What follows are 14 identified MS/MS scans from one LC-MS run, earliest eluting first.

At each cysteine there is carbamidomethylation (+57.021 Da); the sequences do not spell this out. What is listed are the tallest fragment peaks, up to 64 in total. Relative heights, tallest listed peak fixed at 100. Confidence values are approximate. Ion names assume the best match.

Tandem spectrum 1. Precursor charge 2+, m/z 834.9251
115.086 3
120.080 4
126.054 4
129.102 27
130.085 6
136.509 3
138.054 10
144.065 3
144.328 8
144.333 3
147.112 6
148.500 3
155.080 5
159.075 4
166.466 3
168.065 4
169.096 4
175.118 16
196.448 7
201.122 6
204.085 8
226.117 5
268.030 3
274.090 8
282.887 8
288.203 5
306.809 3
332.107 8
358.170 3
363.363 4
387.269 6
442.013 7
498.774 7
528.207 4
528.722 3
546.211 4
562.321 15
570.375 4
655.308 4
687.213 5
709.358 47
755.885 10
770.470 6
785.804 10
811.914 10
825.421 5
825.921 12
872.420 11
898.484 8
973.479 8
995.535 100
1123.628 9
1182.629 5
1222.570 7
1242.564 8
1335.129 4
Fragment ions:
- y1 +R, 175.12
- y2 +L, 288.20
- y3 +V, 387.27
- y8, 898.48
- y9 +P, 995.54
- y10 +K, 1123.63
- y10^2, 562.32
- y14^2, 755.89
- b2 +AS, 159.08
- b6, 546.21
- b6-18, 528.21
- precursor-18^2, 825.92
- int NDK, 358.17
Match: ASGTNDKPGGPHYVLR
Probability correct: 90%
Formula: C72H113N23O23; Order not fixed by the main ion series: A1-S2, G3-D6, G9-Y13

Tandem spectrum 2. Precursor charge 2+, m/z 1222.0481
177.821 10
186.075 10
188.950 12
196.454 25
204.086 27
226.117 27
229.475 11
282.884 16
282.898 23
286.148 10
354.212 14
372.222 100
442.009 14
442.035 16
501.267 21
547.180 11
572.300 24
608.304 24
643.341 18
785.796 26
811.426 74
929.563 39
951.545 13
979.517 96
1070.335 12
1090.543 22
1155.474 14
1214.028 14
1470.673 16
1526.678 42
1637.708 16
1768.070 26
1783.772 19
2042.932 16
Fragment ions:
- y3 +PQK, 372.22
- y4 +E, 501.27
- y5 +A, 572.30
- y6 +A, 643.34
- y8 +PA, 811.43
- y10 +PA, 979.52
- y15, 1526.68
- y17 +EQ, 1783.77
- y3-18, 354.21
- y11-17, 1090.54
- y16-17, 1637.71
- int QP, 226.12
- int CEEQ, 547.18
Match: LGLSCEEQGSCDQPAPAAAEPQK
Probability correct: 90%
Formula: C99H159N29O39S2; Order not fixed by the main ion series: L1-E6, E7-Q8, G9-Q13, P14-A15, P16-A17, P21-K23

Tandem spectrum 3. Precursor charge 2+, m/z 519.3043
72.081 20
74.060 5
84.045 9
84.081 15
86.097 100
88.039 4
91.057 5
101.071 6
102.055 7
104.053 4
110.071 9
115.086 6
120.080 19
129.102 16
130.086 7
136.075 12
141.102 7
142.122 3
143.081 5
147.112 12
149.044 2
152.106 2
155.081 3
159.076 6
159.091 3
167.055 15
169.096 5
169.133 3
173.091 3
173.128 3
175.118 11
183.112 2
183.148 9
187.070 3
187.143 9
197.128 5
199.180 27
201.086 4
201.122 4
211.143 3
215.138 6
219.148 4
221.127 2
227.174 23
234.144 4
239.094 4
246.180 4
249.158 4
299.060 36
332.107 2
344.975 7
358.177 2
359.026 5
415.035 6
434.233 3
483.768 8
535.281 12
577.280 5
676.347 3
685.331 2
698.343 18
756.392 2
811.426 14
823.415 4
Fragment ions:
- y1 +R, 175.12
- y4 +AST, 434.23
- y5 +T, 535.28
- y6 +Y, 698.34
- y7 +I, 811.43
- b2 +LL, 227.17
- a2, 199.18
- imm. T, 74.06
- imm. L/I, 86.10
- imm. Y, 136.08
Match: LLIYTASTR
Probability correct: 99%
Formula: C47H80N12O14; Order not fixed by the main ion series: A6-T8

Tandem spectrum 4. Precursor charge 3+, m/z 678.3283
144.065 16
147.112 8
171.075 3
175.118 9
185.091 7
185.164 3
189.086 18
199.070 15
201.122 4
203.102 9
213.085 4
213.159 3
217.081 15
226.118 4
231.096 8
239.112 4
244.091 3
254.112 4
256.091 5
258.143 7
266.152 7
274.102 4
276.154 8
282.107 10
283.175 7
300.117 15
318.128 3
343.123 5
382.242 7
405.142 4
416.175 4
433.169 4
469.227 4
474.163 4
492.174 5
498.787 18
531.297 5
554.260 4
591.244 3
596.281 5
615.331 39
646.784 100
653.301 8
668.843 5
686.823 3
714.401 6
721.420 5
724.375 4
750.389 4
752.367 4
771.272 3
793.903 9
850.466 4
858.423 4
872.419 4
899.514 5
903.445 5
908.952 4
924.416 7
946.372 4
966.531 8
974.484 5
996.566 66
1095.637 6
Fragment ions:
- y1 +K, 147.11
- y2 +E, 276.15
- y3^2 +E, 203.10
- y5 +PL, 615.33
- y6 +V, 714.40
- y8 +GK, 899.51
- y9 +P, 996.57
- y9^2, 498.79
- y10 +V, 1095.64
- y14^2, 750.39
- y15^2 +S, 793.90
- y16^2 +E, 858.42
- y17^2 +T, 908.95
- b2 +DT, 217.08
- b3 +T, 318.13
- y2-18, 258.14
- b2-18, 199.07
- b3-18, 300.12
- a2, 189.09
- int TE-18, 213.09
- int TE, 231.10
- int ESG-18, 256.09
- int ESG, 274.10
- int PGK, 283.18
- int VPGK, 382.24
- int GSEM, 405.14
- int PLEE, 469.23
Match: DTTESGSEMVPGKVPLEEK
Probability correct: 99%
Formula: C85H141N21O34S; Order not fixed by the main ion series: D1-T2, G6-M9, G12-K13, P15-L16

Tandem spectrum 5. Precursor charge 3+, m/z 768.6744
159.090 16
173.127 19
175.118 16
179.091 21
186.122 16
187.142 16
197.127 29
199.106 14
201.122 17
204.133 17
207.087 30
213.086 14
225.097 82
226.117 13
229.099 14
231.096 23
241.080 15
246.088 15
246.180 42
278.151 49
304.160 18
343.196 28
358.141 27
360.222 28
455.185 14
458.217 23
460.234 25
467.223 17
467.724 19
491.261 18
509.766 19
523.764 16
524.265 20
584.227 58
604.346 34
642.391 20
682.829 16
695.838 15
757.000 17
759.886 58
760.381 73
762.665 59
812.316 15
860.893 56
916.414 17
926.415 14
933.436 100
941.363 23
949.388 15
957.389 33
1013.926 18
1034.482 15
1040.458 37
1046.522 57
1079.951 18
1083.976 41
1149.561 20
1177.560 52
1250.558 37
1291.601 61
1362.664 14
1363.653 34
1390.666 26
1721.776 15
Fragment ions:
- y2 +MK, 278.15
- y7^2, 460.23
- y8 +D, 1034.48
- y10 +SE, 1250.56
- y11 +L, 1363.65
- y14^2 +PME, 860.89
- y17^2 +TEE, 1040.46
- y18^2 +S, 1083.98
- b2 +HS, 225.10
- b4 +TE, 455.19
- b5 +E, 584.23
- b7 +PM, 812.32
- b8 +E, 941.36
- b16^2, 957.39
- b17^2 +L, 1013.93
- y15-18^2, 916.41
- b2-18, 207.09
- precursor-18^3, 762.67
- int EPM, 358.14
Match: HSTEEPMELSEDERNELMK
Probability correct: 99%
Formula: C93H150N26O38S2; Order not fixed by the main ion series: T3-E4, P6-M7, S10-E11, E13-E16, M18-K19
Probably mixed in: QIREYQDLMNVK (2+, m/z 768.90): y2 246.18, y3 360.22, y4 491.26, y5 604.35, b7 933.44, b8 1046.52, b9 1177.56, b10 1291.60, b11 1390.67

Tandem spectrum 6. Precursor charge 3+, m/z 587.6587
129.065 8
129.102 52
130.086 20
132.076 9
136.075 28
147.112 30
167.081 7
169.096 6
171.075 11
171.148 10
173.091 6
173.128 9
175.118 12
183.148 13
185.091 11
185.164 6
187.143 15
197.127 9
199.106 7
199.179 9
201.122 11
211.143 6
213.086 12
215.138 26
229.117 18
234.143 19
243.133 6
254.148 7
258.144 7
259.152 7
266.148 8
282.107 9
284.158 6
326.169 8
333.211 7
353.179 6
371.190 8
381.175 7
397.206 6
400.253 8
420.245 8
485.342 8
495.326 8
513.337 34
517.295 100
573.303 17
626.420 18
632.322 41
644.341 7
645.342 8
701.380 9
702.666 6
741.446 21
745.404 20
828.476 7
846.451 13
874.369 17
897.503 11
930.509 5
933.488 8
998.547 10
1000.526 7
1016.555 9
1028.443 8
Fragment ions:
- y1 +K, 147.11
- y2 +S, 234.14
- y3 +V, 333.21
- y4 +S, 420.25
- y5 +P, 517.30
- y5^2, 259.15
- y6 +D, 632.32
- y7 +I, 745.40
- y8 +T, 846.45
- y9 +S, 933.49
- b4, 400.25
- b5 +L, 513.34
- b6 +I, 626.42
- b7 +D, 741.45
- b8 +S, 828.48
- b10 +ST, 1016.56
- y1-18, 129.10
- y1-17, 130.09
- b2-17, 169.10
- b5-18, 495.33
- b9-18, 897.50
- b10-18, 998.55
- a5, 485.34
- int PS-18, 167.08
- int PS, 185.09
- int TL-28, 187.14
- int TL-18, 197.13
- int ID-28, 201.12
- int DP, 213.09
- int TL, 215.14
- int ID, 229.12
- int PSV-18, 266.15
- int PSV, 284.16
- int IDP, 326.17
- int PSVS, 371.19
Match: KGTLLIDSSTIDPSVSK
Probability correct: 99%
Formula: C76H133N19O28; Order not fixed by the main ion series: K1-L4

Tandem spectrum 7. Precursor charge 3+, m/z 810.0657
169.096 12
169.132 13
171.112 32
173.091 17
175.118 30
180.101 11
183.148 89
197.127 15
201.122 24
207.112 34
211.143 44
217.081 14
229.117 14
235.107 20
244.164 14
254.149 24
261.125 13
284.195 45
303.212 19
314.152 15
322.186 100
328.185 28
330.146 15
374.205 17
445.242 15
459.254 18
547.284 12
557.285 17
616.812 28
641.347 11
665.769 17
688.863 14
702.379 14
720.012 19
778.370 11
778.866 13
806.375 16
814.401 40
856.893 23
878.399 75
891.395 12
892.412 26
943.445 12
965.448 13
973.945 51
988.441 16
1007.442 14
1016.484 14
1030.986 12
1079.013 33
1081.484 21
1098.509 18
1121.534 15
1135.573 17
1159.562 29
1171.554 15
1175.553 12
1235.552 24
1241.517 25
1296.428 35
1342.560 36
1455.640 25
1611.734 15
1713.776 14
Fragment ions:
- y2 +RK, 303.21
- y4 +ED, 547.28
- y8, 1081.48
- y9 +C, 1241.52
- y10 +T, 1342.56
- y11 +L, 1455.64
- y13 +GV, 1611.73
- y13^2, 806.38
- y14^2 +T, 856.89
- y15^2 +A, 892.41
- y16^2 +Y, 973.95
- y18^2 +PI, 1079.01
- b2 +AT, 173.09
- b3-18, 254.15
- a3, 244.16
- int PIY, 374.21
- int PIYA, 445.24
Match: ATVPIYATGVLTCYNQEEDRK
Probability correct: 99%
Formula: C105H166N28O36S; Order not fixed by the main ion series: A1-T2, P4-I5, G9-V10, Y14-E17, E18-D19, R20-K21

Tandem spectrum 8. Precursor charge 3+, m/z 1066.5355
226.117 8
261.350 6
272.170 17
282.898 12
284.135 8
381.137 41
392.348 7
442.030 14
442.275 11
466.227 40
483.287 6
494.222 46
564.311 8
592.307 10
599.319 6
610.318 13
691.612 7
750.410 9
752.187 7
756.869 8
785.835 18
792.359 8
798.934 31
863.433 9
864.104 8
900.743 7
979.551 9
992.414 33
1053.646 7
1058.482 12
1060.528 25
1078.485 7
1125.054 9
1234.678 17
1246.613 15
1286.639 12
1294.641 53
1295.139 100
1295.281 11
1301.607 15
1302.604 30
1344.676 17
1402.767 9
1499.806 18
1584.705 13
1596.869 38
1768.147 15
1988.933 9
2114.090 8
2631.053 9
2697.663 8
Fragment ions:
- y2 +PR, 272.17
- y9, 979.55
- y12 +PSA, 1234.68
- y14 +PA, 1402.77
- y15 +P, 1499.81
- y15^2, 750.41
- y16 +P, 1596.87
- y16^2, 798.93
- y26^2, 1294.64
- b2 +QP, 226.12
- b6, 610.32
- b4-17, 381.14
- b5-17, 494.22
- b6-18, 592.31
- b16-17, 1584.71
- b16-18^2, 792.36
- precursor-18^3, 1060.53
- y26^2 iso1, 1295.14
Match: QPDGLVPGSAAENNNHPPPAPSAPLPSLAEPR
Probability correct: 90%
Formula: C139H217N41O46; Order not fixed by the main ion series: Q1-P2, D3-V6, P7-H16, P19-A20, P21-A23, P24-E30, P31-R32

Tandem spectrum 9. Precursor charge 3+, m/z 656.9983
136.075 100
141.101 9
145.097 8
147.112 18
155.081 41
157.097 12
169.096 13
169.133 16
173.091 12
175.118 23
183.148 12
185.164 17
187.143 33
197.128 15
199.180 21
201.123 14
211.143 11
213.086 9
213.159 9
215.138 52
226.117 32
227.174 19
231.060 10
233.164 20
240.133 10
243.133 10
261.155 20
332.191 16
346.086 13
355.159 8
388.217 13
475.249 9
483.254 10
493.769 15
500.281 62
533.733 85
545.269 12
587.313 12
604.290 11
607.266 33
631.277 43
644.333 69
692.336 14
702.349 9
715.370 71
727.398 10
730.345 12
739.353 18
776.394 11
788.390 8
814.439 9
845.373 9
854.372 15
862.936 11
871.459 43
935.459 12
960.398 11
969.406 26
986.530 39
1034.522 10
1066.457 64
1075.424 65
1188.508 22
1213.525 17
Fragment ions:
- y1 +K, 147.11
- y2 +N, 261.16
- y3 +A, 332.19
- y5 +PA, 500.28
- y6 +S, 587.31
- y7 +G, 644.33
- y8 +A, 715.37
- y9 +V, 814.44
- y10 +G, 871.46
- y11 +Y, 1034.52
- b2 +AT, 173.09
- b8, 788.39
- b9 +F, 935.46
- y5-17, 483.25
- b2-18, 155.08
- b3-18, 226.12
- a2, 145.10
- int PAA, 240.13
- int PVSFN, 545.27
- int PVSFNF, 692.34
- imm. Y, 136.08
Match: ATAPVSFNFYGVAGSPAANK
Probability correct: 99%
Formula: C90H133N23O27; Order not fixed by the main ion series: A1-T2, A3-N8, P16-A17

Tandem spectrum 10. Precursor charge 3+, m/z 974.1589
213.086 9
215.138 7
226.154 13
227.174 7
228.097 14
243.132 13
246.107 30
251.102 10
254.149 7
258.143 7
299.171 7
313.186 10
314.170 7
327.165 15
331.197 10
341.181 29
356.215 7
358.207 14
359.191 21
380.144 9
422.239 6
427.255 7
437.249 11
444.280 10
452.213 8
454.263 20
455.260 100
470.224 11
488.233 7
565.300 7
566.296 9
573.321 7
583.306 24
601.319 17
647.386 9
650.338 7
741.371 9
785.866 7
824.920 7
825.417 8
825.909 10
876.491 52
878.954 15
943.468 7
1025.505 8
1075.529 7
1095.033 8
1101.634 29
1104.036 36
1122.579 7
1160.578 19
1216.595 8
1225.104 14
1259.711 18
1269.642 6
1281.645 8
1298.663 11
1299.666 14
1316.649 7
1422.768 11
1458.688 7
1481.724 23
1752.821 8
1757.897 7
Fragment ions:
- y4, 358.21
- y5 +P, 455.26
- y9, 876.49
- y11 +PK, 1101.63
- y13 +GT, 1259.71
- y14 +Y, 1422.77
- y17^2 +GNY, 878.95
- y18^2 +E, 943.47
- y20^2 +TY, 1075.53
- y21^2 +G, 1104.04
- y22^2 +I, 1160.58
- y23^2 +E, 1225.10
- y24^2 +L, 1281.65
- b3 +SGT, 246.11
- b4 +L, 359.19
- b6 +LE, 601.32
- y6-17, 566.30
- y21-18^2, 1095.03
- y23-17^2, 1216.60
- b3-18, 228.10
- b4-18, 341.18
- b5-18, 454.26
- b6-18, 583.31
- a4, 331.20
- a6, 573.32
- int TL, 215.14
- int PK, 226.15
- int LL, 227.17
- int LE, 243.13
- int LLE, 356.22
- int PPVQ, 422.24
- int PKPPVQ, 647.39
Match: SGTLLEIGTYEGNYYGTPKPPVQPPGGK
Probability correct: 99%
Formula: C133H202N32O42; Order not fixed by the main ion series: S1-T3, T9-Y10, G12-Y14, G16-T17, P18-K19, P20-Q23, P25-K28

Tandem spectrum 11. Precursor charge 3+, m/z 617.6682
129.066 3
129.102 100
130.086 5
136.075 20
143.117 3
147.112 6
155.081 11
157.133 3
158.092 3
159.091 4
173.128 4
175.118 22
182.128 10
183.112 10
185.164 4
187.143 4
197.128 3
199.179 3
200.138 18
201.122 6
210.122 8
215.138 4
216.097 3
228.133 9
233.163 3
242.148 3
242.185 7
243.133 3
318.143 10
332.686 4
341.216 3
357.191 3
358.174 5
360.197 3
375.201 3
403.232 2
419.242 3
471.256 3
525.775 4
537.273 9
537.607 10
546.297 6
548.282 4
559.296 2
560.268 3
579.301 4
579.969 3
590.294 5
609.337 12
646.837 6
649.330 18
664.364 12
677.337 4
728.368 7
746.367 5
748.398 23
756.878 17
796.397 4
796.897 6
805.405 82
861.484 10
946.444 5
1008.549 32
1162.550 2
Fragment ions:
- y1 +R, 175.12
- y4 +WFR, 664.36
- y4^2, 332.69
- y8^2, 525.78
- y9^2 +E, 590.29
- y10^2 +L, 646.84
- y11^2 +Y, 728.37
- y12^2 +G, 756.88
- y13^2 +P, 805.41
- y13^3, 537.27
- y14^3 +K, 579.97
- b2 +LK, 242.19
- y1-17, 158.09
- y9-17, 1162.55
- y13-18^2, 796.40
- y13-17^2, 796.90
- int PGY, 318.14
- int PGYLE, 560.27
- imm. Y, 136.08
- imm. W, 159.09
- y13^3 iso1, 537.61
Match: LKPGYLEATVDWFRR
Probability correct: 99%
Formula: C87H131N23O22; Order not fixed by the main ion series: A8-D11, W12-R14
Probably mixed in: QVFLVTELMR (2+, m/z 618.35): b2 228.13, b3 375.20, y3 419.24, y4 548.28, y5 649.33, y6 748.40, y7 861.48, y8 1008.55

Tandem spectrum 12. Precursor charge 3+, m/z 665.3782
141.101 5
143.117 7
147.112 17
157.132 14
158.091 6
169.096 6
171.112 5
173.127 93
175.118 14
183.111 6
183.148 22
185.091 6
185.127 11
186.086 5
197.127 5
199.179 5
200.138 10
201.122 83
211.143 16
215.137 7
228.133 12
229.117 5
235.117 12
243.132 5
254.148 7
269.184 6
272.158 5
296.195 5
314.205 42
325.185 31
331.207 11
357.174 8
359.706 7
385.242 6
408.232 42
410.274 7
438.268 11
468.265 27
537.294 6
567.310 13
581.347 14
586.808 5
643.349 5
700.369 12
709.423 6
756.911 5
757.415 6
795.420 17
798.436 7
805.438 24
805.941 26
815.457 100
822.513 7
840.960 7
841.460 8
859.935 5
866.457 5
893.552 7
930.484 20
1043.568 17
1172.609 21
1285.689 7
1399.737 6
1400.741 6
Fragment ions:
- y1 +R, 175.12
- y3 +GV, 331.21
- y4 +H, 468.27
- y5 +I, 581.35
- y6^2 +H, 359.71
- y7 +P, 815.46
- y7^2, 408.23
- y8 +D, 930.48
- y9 +I, 1043.57
- y10 +E, 1172.61
- y10^2, 586.81
- y11 +L, 1285.69
- y11^2, 643.35
- y12 +N, 1399.74
- y12^2, 700.37
- y13^2 +L, 756.91
- y14^2 +P, 805.44
- y15^2 +A, 840.96
- b2 +SL, 201.12
- b3 +L, 314.21
- b4 +A, 385.24
- b7 +PLN, 709.42
- y1-17, 158.09
- y7-17, 798.44
- b2-18, 183.11
- b3-18, 296.20
- a2, 173.13
- int AP-28, 141.10
- int LA-28, 157.13
- int AP, 169.10
- int PL-28, 183.15
- int LA, 185.13
- int LN-28, 200.14
- int PL, 211.14
- int LE-28, 215.14
- int LN, 228.13
- int ID, 229.12
- int PH, 235.12
- int LE, 243.13
- int PLN, 325.19
- int NLE, 357.17
- int PLNL, 438.27
- int PLNLE, 567.31
- y13^2 iso1, 757.42
- y14^2 iso1, 805.94
- y15^2 iso1, 841.46
- y12 iso1, 1400.74
Match: SLLAPLNLEIDPHIHGVR
Probability correct: 99%
Formula: C90H148N26O25; Order not fixed by the main ion series: S1-L2, G16-V17

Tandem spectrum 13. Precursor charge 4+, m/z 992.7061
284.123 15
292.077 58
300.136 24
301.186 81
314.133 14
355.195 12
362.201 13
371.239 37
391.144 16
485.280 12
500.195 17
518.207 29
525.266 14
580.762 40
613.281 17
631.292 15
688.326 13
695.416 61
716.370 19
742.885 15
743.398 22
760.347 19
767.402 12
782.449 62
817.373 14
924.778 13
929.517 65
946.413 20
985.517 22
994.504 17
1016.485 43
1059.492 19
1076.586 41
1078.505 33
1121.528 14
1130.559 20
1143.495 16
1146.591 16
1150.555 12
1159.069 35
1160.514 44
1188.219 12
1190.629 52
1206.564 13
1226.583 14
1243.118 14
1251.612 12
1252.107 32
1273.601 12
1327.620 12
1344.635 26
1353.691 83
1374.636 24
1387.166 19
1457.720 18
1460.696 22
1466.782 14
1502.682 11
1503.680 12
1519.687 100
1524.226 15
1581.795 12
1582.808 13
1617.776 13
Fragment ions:
- y3 +PGK, 301.19
- y8, 743.40
- y14^2, 742.89
- y18^2, 985.52
- y23^2, 1243.12
- y26^3 +GDD, 924.78
- y29^2 +GAF, 1524.23
- y29^3, 1016.49
- y30^3 +W, 1078.51
- y31^3 +E, 1121.53
- b2 +MC, 292.08
- b3 +V, 391.14
- int LRT, 371.24
Match: MCVNTEWGAFGDDGTLEDLRTDIDREIDAGSLNPGK
Probability correct: 90%
Formula: C166H259N47O62S2; Order not fixed by the main ion series: M1-C2, N4-T5, G8-F10, G11-D13, G14-D18, L19-D22, I23-D28, A29-N33, P34-K36

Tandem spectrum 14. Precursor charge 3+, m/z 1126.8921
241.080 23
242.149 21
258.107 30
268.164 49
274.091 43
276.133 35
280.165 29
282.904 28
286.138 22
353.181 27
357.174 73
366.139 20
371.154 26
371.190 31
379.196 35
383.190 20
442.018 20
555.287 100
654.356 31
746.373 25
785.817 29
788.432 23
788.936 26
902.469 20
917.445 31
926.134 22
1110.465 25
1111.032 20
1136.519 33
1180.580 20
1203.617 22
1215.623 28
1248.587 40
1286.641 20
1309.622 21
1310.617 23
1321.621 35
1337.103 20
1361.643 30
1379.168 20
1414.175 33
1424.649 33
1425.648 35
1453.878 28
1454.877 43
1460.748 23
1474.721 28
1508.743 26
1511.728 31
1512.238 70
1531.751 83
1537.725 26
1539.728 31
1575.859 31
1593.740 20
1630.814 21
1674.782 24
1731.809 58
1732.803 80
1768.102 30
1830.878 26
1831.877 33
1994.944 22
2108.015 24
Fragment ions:
- y5, 555.29
- y6 +V, 654.36
- y8 +TF, 902.47
- y10 +FM, 1180.58
- y11 +E, 1309.62
- y12 +D, 1424.65
- y13 +I, 1537.73
- y14 +H, 1674.78
- y15 +G, 1731.81
- y16 +V, 1830.88
- y22^2, 1321.62
- y26^2, 1511.73
- b3 +VQE, 357.17
- b13-17, 1531.75
- b14-17, 1630.81
- int PVA, 268.16
- y11 iso1, 1310.62
- y12 iso1, 1425.65
- y26^2 iso1, 1512.24
- y15 iso1, 1732.80
- y16 iso1, 1831.88
Match: VQEPVALFSDWLYVGHIDEFMTFVPAPDR
Probability correct: 90%
Formula: C159H228N36O44S; Order not fixed by the main ion series: V1-E3, P4-L7, F8-Y13, F20-M21, T22-F23, P25-R29

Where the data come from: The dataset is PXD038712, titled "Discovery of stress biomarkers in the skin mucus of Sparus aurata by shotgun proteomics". Organism of origin: Sparus aurata. Skin mucus diluted, solubilised with DTT/EDTA buffer, cleaned up with a 2D clean-up kit, SP3 preparation, trypsin/LysC digestion; nanoLC C18 (50 cm) on Q Exactive, positive DDA top-10 HCD. The sample: material: skin mucus; treatment: hypoxia. The protease here was trypsin. MS used: Q Exactive.